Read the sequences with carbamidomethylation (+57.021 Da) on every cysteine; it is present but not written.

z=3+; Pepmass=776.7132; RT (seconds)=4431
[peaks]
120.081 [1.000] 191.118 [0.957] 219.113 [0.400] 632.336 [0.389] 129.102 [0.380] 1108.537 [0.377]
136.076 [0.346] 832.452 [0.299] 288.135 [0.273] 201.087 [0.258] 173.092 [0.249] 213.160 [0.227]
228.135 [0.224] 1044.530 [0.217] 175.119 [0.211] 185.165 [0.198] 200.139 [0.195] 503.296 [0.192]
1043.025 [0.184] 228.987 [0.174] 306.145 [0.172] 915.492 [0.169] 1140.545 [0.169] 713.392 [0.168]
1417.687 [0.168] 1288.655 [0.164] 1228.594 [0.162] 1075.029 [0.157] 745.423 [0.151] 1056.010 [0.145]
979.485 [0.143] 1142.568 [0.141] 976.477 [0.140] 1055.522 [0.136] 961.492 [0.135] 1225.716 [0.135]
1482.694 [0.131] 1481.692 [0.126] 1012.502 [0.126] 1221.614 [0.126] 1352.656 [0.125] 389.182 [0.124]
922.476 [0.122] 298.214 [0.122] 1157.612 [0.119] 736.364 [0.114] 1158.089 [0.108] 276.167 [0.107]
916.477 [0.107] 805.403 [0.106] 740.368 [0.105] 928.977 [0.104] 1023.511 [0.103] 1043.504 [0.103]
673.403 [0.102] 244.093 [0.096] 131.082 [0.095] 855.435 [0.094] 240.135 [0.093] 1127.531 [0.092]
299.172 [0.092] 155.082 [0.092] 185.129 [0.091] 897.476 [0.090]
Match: unidentified
Precursor neutral mass: 2327.118 Da

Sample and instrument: The sample: organism: Metallosphaera javensis and Candidatus Micrarchaeota ARM-1; material: whole cells; treatment: co-culture with symbiont ARM-1. The sample was digested using trypsin. Fragment spectra were generated by HCD and measured on Orbitrap Exploris 480.